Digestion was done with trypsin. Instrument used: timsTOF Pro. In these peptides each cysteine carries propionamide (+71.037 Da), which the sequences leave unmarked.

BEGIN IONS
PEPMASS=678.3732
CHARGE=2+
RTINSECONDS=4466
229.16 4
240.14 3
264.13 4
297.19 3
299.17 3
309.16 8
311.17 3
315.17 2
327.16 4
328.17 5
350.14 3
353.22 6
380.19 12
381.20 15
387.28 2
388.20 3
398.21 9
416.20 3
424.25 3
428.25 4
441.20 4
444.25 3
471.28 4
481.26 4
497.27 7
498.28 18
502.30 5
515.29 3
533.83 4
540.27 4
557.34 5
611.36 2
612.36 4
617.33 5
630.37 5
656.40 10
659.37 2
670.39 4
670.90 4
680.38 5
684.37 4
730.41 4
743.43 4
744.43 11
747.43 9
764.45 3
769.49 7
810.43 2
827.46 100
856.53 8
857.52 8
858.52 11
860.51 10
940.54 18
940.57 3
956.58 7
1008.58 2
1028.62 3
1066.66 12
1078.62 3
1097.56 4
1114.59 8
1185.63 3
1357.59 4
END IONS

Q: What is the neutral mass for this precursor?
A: 1354.732 Da, where the mass equals 2 times (m/z − 1.00728).

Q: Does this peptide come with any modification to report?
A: No, nothing to report.

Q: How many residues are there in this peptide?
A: The peptide is 12 residues long.

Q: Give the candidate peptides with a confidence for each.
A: VAACLPIDDVLR [99%]

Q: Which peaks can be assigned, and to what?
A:
y3	387.28
a4	388.20
b4	416.20
internal PIDD	441.20
internal CLPI	498.28
y4	502.30
y5	617.33
y6	730.41
y7-NH3	810.43
y7	827.46
y8	940.54
y9-NH3	1097.56
y9	1114.59
y10	1185.63

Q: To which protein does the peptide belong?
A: Protein cereblon (CRBN, Q96SW2), residues 284 to 295.

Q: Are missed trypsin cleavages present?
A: No missed cleavages.

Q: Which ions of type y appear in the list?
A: y3, y4, y5, y6, y7, y8, y9 and y10.

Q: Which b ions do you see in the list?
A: b4.